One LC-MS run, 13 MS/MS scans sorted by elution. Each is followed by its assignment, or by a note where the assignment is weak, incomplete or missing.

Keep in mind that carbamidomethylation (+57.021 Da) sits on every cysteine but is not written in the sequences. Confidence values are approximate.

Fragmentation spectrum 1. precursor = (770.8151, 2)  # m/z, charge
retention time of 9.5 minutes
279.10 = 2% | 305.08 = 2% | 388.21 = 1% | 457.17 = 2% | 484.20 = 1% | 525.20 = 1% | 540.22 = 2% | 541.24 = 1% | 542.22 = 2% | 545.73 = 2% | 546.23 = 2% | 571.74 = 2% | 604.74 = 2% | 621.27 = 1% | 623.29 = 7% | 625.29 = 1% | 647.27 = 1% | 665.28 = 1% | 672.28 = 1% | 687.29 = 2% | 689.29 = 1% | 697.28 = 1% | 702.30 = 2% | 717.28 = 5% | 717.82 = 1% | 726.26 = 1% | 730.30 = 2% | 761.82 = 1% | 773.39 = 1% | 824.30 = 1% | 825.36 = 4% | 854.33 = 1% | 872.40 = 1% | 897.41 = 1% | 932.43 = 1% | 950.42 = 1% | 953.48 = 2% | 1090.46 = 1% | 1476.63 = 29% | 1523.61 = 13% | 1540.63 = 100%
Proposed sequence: FTSDEHHFSM(+15.99)MR, probability 0.50; else FTSDEHHFSMM(+15.99)R, probability 0.40
Peak identities under the best match: 540.22 (y4), 545.73 (y8^2), 546.23 (y8^2 isotope), 623.29 (y5-CH4SO), 665.28 (y11-CH4SO^2), 687.29 (y5), 697.28 (y11^2), 717.28 (b6), 761.82 (precursor-H2O^2), 854.33 (b7), 897.41 (y7-CH4SO), 1090.46 (y8), 1540.63 (precursor)

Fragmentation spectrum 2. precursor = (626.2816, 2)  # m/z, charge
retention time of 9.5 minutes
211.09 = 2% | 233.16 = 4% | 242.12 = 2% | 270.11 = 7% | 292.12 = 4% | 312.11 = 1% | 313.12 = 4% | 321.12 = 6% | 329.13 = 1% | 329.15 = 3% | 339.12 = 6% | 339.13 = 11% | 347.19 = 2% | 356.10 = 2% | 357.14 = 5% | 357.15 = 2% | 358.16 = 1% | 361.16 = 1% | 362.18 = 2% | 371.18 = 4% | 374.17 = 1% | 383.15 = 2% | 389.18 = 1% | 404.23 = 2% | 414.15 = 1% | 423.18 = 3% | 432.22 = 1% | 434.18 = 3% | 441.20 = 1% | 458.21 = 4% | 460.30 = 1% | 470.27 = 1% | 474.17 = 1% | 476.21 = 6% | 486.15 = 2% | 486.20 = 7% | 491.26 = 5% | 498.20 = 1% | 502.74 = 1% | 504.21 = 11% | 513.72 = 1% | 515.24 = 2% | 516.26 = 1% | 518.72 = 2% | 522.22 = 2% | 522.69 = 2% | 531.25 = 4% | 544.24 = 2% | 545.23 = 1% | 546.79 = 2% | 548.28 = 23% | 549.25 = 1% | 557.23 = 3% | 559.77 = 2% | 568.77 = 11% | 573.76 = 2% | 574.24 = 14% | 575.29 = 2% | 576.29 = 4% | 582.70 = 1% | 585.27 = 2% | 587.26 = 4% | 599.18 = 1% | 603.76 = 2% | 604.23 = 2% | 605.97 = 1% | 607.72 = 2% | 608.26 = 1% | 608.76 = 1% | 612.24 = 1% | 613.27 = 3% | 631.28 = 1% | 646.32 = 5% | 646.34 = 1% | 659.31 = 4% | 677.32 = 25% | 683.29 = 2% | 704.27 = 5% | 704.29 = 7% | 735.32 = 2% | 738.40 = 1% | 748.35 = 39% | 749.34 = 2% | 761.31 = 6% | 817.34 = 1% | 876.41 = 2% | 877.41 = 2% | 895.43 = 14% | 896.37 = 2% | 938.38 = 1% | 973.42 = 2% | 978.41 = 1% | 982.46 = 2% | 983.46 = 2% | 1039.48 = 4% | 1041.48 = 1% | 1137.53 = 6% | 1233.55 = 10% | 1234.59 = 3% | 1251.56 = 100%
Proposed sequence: DPGSFAEGSGATR, probability 0.99
Bond coverage: 9 of 12
Residues whose order the peaks leave open: G10-R13
Peak identities: 242.12 (a3), 270.11 (b3), 329.15 (a4), 339.13 (b4-H2O), 357.14 (b4), 404.23 (y4), 476.21 (a5), 486.20 (b5-H2O), 491.26 (y5), 504.21 (b5), 531.25 (y6-NH3), 548.28 (y6), 557.23 (b6-H2O), 559.77 (y12-H2O^2), 568.77 (y12^2), 659.31 (y7-H2O), 677.32 (y7), 704.29 (b7), 748.35 (y8), 761.31 (b8), 877.41 (y9-H2O), 895.43 (y9), 982.46 (y10), 1039.48 (y11), 1251.56 (precursor)

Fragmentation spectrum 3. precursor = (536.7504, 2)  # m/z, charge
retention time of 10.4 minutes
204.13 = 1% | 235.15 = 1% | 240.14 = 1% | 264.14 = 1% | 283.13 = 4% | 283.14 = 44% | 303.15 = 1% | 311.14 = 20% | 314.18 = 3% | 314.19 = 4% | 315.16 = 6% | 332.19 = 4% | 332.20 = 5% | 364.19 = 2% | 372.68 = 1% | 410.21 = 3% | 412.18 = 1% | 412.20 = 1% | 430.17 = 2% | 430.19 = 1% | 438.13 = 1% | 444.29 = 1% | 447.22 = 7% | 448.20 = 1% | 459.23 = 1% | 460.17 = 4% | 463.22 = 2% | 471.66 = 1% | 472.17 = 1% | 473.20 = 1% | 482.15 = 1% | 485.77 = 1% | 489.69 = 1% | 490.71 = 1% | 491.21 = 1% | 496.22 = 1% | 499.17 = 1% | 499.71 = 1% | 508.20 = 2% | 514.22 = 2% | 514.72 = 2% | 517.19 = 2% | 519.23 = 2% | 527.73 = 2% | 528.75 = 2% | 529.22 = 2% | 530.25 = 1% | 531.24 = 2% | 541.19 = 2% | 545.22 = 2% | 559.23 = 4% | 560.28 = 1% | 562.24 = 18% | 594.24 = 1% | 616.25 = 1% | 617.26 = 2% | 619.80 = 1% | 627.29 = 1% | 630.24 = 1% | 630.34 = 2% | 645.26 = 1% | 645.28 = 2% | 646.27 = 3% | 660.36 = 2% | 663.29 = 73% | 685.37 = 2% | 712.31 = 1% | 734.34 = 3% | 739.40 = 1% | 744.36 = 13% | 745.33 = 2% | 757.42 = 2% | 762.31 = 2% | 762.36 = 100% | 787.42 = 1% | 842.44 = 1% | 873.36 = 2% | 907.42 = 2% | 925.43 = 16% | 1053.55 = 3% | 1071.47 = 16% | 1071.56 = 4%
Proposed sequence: FYVTDDQGK, probability 0.99
Bond coverage: 7 of 8
Residues whose order the peaks leave open: G8-K9
Peak identities: 204.13 (y2), 283.14 (a2), 311.14 (b2), 315.16 (y3-NH3), 332.19 (y3), 364.19 (int(YVT)), 372.68 (y7-H2O^2), 410.21 (b3), 430.19 (y4-NH3), 447.22 (y4), 460.17 (int(TDDQ)), 463.22 (y8^2), 545.22 (y5-NH3), 562.24 (y5), 645.28 (y6-H2O), 646.27 (y6-NH3), 663.29 (y6), 745.33 (y7-NH3), 762.36 (y7), 907.42 (y8-H2O), 925.43 (y8)

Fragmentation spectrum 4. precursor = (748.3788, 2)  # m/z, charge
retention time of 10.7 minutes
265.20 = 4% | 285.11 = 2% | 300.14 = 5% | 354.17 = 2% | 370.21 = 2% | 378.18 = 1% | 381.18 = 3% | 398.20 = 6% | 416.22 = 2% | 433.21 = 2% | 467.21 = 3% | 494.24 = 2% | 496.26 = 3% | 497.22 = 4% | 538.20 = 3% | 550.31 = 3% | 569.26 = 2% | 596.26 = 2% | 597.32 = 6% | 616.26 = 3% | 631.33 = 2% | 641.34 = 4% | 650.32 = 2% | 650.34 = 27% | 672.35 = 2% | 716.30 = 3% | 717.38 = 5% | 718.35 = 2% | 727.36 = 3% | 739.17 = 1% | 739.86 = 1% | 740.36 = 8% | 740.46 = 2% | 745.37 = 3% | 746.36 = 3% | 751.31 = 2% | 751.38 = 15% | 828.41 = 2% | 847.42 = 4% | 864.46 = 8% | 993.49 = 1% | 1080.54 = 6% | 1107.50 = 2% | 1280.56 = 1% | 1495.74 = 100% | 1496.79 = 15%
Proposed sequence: SQSLSEITPGPHSR, probability 0.90
Bond coverage: 6 of 13
Residues whose order the peaks leave open: S1-S3, S5-E6, P9-G10, P11-R14
Peak identities: 285.11 (b3-H2O), 398.20 (b4-H2O), 416.22 (b4), 496.26 (y4), 597.32 (y11^2), 650.34 (y6), 717.38 (a7), 727.36 (b7-H2O), 739.86 (precursor-NH3^2), 745.37 (b7), 751.38 (y7), 828.41 (b8-H2O), 864.46 (y8), 1080.54 (y10), 1495.74 (precursor)

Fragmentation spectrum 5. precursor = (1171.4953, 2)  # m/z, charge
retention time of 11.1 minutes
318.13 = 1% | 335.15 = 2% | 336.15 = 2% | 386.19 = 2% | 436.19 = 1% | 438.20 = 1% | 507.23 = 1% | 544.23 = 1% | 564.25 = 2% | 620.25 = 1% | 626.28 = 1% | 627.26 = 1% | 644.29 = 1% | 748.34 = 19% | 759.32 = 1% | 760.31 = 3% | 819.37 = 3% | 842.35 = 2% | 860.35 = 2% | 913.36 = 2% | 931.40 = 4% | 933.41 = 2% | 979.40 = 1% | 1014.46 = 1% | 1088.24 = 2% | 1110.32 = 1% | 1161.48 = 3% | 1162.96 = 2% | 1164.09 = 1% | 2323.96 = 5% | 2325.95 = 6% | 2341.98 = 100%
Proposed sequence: VANEETDTATFNDDAPSGATCR, probability 0.90
Bond coverage: 10 of 21
Residues whose order the peaks leave open: V1-T6, T10-D14, P16-S17, C21-R22
Peak identities: 318.13 (y2-NH3), 335.15 (y2), 436.19 (y3), 507.23 (y4), 564.25 (y5), 626.28 (b6-H2O), 627.26 (b6-NH3), 644.29 (b6), 748.34 (y7), 759.32 (b7), 819.37 (y8), 842.35 (b8-H2O), 860.35 (b8), 931.40 (b9), 1014.46 (b10-H2O), 1161.48 (b11-H2O), 1162.96 (precursor-NH3^2), 2341.98 (precursor)

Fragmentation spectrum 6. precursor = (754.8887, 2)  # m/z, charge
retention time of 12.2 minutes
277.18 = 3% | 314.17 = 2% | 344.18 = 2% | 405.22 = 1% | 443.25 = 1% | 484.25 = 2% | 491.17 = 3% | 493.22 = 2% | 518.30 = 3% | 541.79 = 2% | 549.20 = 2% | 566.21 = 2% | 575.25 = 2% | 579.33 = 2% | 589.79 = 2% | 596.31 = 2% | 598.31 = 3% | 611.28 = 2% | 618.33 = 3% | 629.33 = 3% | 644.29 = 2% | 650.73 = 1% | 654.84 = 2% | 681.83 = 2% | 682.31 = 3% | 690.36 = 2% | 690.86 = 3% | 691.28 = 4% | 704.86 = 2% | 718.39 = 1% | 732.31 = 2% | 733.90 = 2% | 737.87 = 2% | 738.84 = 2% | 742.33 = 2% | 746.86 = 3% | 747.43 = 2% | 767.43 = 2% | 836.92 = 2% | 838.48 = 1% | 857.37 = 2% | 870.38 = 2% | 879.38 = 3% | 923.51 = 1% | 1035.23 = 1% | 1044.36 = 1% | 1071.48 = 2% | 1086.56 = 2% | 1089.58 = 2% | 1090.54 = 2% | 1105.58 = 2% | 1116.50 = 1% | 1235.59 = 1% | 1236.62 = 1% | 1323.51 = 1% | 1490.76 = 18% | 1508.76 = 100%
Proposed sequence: EALNNEAHILEQK, probability 0.90
Bond coverage: 9 of 12
Residues whose order the peaks leave open: E11-Q12
Peak identities: 314.17 (b3), 484.25 (y8^2), 589.79 (y10-NH3^2), 598.31 (y10^2), 654.84 (y11^2), 681.83 (b12^2), 690.36 (y12^2), 690.86 (y12^2 isotope), 742.33 (b7), 767.43 (y6), 838.48 (y7), 879.38 (b8), 1105.58 (b10), 1508.76 (precursor)

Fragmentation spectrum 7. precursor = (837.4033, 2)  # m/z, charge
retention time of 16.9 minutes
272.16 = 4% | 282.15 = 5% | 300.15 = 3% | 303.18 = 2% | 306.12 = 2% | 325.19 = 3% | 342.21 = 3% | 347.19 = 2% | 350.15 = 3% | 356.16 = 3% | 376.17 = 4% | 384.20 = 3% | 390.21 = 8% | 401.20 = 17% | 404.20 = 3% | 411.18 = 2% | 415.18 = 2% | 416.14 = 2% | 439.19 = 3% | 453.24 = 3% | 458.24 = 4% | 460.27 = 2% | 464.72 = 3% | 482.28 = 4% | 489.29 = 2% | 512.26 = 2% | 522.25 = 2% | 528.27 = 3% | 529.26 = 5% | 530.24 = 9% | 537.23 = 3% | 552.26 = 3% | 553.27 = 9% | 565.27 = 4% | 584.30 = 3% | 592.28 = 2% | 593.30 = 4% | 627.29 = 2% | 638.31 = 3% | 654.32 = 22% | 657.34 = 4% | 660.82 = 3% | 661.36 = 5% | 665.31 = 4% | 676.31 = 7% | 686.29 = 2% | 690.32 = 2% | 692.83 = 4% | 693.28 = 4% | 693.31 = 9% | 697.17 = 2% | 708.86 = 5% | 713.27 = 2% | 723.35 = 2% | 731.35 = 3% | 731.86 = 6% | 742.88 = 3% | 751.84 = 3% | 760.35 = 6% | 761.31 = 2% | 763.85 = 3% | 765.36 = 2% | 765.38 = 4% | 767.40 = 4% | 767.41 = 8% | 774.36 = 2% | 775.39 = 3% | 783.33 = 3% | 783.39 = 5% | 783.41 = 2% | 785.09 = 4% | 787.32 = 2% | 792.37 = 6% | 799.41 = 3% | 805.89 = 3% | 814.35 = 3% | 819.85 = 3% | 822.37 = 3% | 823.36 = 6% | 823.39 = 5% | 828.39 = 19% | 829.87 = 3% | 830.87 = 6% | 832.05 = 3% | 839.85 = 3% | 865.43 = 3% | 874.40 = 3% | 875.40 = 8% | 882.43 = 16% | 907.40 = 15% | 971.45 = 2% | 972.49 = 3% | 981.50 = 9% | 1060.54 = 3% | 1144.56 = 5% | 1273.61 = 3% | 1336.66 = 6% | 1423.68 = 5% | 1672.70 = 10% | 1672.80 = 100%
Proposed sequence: TLGEEYVDLTYTNR, probability 0.99
Bond coverage: 9 of 13
Residues whose order the peaks leave open: T1-G3, T12-R14
Peak identities: 272.16 (b3), 300.15 (int(LGE)), 390.21 (y3), 401.20 (b4), 530.24 (b5), 553.27 (y4), 654.32 (y5), 665.31 (a6), 692.83 (y11-H2O^2), 693.31 (b6), 767.40 (y6), 774.36 (b7-H2O), 792.37 (b7), 828.39 (precursor-H2O^2), 882.43 (y7), 907.40 (b8), 981.50 (y8), 1144.56 (y9), 1273.61 (y10)

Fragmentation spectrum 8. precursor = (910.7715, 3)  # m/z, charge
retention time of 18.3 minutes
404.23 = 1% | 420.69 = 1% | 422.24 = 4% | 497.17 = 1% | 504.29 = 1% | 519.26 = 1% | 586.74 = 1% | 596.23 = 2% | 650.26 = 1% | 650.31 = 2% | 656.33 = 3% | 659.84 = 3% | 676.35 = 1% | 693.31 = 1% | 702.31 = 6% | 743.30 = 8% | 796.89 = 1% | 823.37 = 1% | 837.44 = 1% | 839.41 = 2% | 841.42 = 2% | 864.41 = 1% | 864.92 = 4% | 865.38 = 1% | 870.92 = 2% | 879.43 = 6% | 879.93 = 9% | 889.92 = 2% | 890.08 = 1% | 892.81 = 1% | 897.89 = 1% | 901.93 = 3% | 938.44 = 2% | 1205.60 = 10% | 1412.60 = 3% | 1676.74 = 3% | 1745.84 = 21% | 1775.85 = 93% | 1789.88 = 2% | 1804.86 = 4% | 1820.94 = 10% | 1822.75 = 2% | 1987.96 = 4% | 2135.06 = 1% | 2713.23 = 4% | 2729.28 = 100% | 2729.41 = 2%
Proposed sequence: HEDDVFPENSEIIPAVVHPDSNNR, probability 0.90
Bond coverage: 9 of 23
Residues whose order the peaks leave open: H1-D4, P7-E11, P14-A15, V17-H18, P19-R24
Peak identities: 497.17 (b4), 519.26 (y9^2), 596.23 (b5), 650.26 (b11^2), 659.84 (y12^2), 702.31 (y6), 743.30 (b6), 938.44 (y8), 1205.60 (y11), 1412.60 (b12), 1676.74 (b15-NH3), 1987.96 (y18), 2135.06 (y19)

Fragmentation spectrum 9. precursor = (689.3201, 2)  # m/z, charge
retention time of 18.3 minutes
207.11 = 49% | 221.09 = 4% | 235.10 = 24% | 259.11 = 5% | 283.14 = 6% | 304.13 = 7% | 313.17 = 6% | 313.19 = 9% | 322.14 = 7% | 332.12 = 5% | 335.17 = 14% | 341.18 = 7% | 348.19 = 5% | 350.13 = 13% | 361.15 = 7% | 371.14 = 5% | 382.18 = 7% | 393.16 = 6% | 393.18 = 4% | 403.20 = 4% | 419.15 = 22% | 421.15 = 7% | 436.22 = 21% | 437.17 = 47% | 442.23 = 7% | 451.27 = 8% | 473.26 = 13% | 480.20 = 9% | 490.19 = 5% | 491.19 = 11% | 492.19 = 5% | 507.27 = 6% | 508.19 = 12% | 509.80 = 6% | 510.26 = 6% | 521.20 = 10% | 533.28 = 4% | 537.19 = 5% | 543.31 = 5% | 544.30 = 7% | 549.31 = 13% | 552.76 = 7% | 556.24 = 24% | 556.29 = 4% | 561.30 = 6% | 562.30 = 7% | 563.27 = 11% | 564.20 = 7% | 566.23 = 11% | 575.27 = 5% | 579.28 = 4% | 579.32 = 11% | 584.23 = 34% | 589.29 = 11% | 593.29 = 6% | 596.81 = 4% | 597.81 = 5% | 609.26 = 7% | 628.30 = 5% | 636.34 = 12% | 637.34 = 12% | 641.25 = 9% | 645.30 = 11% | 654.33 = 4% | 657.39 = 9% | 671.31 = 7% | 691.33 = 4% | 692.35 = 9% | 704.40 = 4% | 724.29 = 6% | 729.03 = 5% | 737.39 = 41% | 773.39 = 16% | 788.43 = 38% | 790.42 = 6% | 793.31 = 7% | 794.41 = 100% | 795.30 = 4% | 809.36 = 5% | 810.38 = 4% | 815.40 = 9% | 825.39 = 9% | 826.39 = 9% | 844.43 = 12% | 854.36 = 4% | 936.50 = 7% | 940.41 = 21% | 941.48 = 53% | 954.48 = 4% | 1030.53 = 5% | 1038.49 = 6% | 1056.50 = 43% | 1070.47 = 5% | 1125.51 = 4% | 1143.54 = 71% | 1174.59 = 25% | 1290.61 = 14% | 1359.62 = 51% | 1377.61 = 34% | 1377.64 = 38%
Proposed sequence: SFSDFGTSLTMGK, probability 0.99
Bond coverage: 10 of 12
Residues whose order the peaks leave open: M11-K13
Peak identities: 207.11 (a2), 235.10 (b2), 304.13 (b3-H2O), 322.14 (b3), 335.17 (y3), 393.18 (int(FGTS)), 403.20 (int(LTMG)), 419.15 (b4-H2O), 436.22 (y4), 437.17 (b4), 549.31 (y5), 556.24 (a5), 563.27 (y11-H2O^2), 566.23 (b5-H2O), 584.23 (b5), 636.34 (y6), 641.25 (b6), 724.29 (b7-H2O), 737.39 (y7), 794.41 (y8), 941.48 (y9), 1038.49 (y10-H2O), 1056.50 (y10), 1125.51 (y11-H2O), 1143.54 (y11), 1290.61 (y12), 1377.64 (precursor)

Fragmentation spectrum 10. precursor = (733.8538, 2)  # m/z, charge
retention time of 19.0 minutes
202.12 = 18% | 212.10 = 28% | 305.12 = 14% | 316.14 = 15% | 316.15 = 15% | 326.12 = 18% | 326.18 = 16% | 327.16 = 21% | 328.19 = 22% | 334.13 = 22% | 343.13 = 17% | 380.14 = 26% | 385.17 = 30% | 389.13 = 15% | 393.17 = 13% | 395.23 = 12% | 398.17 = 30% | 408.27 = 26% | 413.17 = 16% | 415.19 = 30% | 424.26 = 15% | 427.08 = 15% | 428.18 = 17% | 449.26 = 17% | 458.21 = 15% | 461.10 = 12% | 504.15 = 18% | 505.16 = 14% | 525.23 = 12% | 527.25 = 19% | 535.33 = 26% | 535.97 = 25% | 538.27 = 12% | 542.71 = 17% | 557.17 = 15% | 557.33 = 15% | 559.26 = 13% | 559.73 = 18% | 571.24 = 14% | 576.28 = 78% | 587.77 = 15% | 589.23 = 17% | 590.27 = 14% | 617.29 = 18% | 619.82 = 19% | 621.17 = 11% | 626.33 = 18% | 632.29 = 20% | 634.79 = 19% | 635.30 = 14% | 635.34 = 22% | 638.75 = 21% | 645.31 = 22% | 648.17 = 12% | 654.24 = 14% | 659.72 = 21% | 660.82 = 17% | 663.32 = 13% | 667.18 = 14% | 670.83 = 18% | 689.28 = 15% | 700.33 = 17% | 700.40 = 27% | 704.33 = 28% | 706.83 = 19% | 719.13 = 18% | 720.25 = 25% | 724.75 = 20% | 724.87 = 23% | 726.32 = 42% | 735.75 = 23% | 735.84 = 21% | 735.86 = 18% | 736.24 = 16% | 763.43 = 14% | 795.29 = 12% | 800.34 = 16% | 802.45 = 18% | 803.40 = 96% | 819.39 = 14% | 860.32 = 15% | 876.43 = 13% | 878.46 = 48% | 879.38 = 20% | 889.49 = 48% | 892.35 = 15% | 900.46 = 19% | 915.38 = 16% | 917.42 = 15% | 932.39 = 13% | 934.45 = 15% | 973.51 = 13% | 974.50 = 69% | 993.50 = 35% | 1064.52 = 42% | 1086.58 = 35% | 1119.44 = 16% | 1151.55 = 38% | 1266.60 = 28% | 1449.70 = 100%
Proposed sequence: SIDSADDLDQFIK, probability 0.99
Bond coverage: 7 of 12
Residues whose order the peaks leave open: S1-I2, L8-D9, Q10-K13
Peak identities: 316.15 (b3), 385.17 (b4-H2O), 535.33 (y4), 571.24 (b6-H2O), 576.28 (y10^2), 763.43 (y6), 878.46 (y7), 932.39 (b9), 993.50 (y8), 1064.52 (y9), 1151.55 (y10), 1266.60 (y11)

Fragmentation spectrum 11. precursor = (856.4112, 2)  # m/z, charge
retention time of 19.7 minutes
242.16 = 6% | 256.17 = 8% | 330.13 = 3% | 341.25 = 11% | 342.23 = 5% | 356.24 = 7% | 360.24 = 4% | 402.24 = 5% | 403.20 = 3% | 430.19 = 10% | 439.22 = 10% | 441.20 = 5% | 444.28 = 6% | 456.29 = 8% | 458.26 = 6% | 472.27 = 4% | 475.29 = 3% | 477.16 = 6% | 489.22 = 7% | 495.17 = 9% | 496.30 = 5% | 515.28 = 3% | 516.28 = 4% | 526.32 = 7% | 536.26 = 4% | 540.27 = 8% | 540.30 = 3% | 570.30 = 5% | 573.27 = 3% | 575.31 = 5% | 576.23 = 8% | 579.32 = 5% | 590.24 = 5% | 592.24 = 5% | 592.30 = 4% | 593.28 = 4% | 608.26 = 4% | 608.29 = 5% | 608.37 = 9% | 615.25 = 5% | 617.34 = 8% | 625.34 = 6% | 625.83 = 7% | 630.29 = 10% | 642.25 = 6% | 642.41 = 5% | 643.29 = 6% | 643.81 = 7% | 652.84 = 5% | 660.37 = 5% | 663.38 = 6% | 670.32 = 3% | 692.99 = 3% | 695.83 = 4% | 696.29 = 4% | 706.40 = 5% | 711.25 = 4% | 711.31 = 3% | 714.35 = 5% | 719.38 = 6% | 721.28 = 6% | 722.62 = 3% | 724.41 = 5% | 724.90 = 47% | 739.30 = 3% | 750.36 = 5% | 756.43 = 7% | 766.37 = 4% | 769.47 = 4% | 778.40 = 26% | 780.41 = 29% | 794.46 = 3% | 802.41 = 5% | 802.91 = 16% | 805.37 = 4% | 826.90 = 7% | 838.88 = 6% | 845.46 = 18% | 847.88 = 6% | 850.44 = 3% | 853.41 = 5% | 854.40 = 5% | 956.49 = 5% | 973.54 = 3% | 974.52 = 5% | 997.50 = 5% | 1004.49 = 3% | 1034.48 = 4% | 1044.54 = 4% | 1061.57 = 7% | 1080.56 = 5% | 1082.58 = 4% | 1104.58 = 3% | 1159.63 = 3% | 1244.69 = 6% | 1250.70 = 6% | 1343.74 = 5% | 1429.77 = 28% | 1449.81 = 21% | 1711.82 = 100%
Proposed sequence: DEYSLMQEQLTNLK, probability 0.90
Bond coverage: 6 of 13
Residues whose order the peaks leave open: D1-Y3, E8-L10, T11-K14
Peak identities: 458.26 (y4-NH3), 475.29 (y4), 477.16 (b4-H2O), 495.17 (b4), 590.24 (b5-H2O), 608.26 (b5), 652.84 (y11^2), 721.28 (b6-H2O), 739.30 (b6), 845.46 (y7), 973.54 (y8), 1104.58 (y9), 1711.82 (precursor)

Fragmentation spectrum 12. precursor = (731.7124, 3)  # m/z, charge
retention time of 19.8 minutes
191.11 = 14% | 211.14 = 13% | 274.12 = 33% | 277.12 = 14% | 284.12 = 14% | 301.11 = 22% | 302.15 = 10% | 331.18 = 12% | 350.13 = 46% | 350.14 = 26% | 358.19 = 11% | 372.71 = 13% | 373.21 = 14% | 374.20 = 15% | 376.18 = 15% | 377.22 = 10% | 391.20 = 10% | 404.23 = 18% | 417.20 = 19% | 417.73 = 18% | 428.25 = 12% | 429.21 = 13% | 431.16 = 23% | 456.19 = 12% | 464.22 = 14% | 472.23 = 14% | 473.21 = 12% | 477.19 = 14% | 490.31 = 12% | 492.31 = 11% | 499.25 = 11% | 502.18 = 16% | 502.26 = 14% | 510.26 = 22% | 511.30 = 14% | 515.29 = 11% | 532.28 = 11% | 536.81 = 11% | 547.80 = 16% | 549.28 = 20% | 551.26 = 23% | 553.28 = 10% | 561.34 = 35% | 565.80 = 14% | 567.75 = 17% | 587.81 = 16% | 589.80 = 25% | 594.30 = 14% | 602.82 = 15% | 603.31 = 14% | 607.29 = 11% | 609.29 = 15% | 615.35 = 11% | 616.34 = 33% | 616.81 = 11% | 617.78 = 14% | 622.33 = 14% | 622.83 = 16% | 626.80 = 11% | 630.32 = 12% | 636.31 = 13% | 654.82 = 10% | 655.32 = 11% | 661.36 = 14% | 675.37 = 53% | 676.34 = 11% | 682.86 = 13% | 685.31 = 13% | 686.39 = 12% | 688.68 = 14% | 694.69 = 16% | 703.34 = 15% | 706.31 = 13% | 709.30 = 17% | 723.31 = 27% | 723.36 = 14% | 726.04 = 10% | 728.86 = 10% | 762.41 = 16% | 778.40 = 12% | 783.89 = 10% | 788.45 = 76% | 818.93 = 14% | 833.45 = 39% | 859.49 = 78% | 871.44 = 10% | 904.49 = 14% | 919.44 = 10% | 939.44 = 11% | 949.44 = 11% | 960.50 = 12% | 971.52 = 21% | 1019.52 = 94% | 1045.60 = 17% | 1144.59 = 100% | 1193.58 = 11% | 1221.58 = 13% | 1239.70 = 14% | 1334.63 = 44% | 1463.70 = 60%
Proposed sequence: RYEVLTAADWEAIDAQTIK, probability 0.99
Bond coverage: 9 of 18
Residues whose order the peaks leave open: R1-L5, D14-K19
Peak identities: 331.18 (b5^2), 372.71 (b6-H2O^2), 431.16 (int(DWE)), 510.26 (b9^2), 587.81 (y10^2), 594.30 (b10-H2O^2), 603.31 (b10^2), 636.31 (y11-H2O^2), 661.36 (b5), 675.37 (y6), 703.34 (b12^2), 726.04 (precursor-NH3^3), 762.41 (b6), 788.45 (y7), 833.45 (b7), 859.49 (y8), 904.49 (b8), 971.52 (y9-NH3), 1019.52 (b9), 1334.63 (b11)

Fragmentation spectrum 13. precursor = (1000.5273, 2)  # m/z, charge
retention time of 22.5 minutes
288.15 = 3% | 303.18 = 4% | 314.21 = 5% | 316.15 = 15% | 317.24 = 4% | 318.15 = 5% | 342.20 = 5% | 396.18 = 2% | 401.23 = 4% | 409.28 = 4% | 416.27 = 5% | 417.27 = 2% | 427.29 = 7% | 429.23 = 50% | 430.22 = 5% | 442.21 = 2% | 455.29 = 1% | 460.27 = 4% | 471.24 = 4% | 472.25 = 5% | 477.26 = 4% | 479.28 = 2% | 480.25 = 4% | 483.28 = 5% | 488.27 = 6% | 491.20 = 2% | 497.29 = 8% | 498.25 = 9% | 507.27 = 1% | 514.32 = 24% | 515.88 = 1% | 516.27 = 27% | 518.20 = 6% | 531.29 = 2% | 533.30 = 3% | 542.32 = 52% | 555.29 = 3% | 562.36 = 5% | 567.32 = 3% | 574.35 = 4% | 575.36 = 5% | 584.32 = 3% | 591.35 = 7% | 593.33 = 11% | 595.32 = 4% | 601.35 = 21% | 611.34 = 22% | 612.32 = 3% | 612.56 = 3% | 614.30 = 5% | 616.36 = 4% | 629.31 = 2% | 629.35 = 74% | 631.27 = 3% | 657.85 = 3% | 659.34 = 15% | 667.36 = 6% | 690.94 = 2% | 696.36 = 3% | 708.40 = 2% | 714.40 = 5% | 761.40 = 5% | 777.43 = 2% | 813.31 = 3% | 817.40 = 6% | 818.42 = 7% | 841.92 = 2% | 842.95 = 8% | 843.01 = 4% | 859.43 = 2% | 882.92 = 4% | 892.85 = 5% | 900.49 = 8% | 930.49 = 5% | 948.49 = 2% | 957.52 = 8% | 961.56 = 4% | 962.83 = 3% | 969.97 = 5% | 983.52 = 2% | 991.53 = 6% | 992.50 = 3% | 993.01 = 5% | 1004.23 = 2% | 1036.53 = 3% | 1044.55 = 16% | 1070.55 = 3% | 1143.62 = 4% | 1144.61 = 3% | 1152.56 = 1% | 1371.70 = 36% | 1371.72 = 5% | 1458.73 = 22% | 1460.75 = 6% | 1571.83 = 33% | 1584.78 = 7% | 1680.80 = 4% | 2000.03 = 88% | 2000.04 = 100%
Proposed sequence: SDILLSPMVNLGTQDIQR, probability 0.99
Bond coverage: 12 of 17
Residues whose order the peaks leave open: S1-I3, P7-M8, G12-T13, Q17-R18
Peak identities: 288.15 (a3), 303.18 (y2), 316.15 (b3), 416.27 (y3), 429.23 (b4), 442.21 (int(PMVN)), 514.32 (a5), 531.29 (y4), 542.32 (b5), 611.34 (b6-H2O), 612.32 (int(PMVNLG)), 629.31 (y11-NH3^2), 629.35 (b6), 659.34 (y5), 708.40 (b7-H2O), 817.40 (y7), 842.95 (y15^2), 930.49 (y8), 948.49 (y17-NH3^2), 991.53 (precursor-H2O^2), 1044.55 (y9), 1070.55 (b10), 1143.62 (y10), 1371.70 (y12), 1458.73 (y13), 1571.83 (y14), 1584.78 (b15), 2000.04 (precursor)

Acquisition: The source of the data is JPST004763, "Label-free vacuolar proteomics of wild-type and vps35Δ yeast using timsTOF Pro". Species of origin: Saccharomyces cerevisiae. Sample details: strain: BY4741; material: isolated vacuoles; genotype: vps35 deletion; time: stationary phase. Digest: trypsin. Mass spectrometer used: timsTOF Pro.